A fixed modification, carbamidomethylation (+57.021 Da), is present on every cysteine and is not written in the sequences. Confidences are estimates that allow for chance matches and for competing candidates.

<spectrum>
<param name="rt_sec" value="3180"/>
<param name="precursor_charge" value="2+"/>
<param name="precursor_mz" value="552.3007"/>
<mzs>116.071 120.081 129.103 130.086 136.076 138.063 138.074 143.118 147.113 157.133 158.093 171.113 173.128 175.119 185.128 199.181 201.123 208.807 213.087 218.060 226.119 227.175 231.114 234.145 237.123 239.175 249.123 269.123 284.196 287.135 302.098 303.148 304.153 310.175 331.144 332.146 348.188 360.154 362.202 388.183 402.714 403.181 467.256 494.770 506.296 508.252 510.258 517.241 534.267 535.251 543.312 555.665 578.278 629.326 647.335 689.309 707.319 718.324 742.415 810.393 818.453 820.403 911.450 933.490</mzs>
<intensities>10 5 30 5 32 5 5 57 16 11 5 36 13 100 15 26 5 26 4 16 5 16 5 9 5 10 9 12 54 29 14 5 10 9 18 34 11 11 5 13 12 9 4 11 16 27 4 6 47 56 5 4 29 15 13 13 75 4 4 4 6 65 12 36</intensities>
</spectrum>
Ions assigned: {"y1 +K": 147.113, "y2 +S": 234.145, "y3 +Q": 362.202, "y5 +SE": 578.278, "y6 +E": 707.319, "y7 +L": 820.403, "y8 +L": 933.490, "b2 +GI": 171.113, "b3 +L": 284.196, "y1-H2O": 129.103, "y1-NH3": 130.086, "y6-H2O": 689.309, "a2": 143.118}
Interpretation: GILLESEQSK, probability 0.99
PTMs: none
Theoretical neutral mass: 1102.5870 Da
Backbone bonds with an ion: 7 of 9
Stretches of unproven order: G1-I2, S6-E7

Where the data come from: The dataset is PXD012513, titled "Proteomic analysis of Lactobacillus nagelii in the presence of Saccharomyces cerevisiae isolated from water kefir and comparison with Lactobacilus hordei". Conditions of this sample: organism: Liquorilactobacillus hordei; strain: TMW 1.1822; material: whole culture cells; treatment: none (single culture); time: 10 hour; medium: water kefir medium. Enzyme used for proteolysis: trypsin. The peptide ions were fragmented by HCD; the mass spectrometer was Q Exactive HF.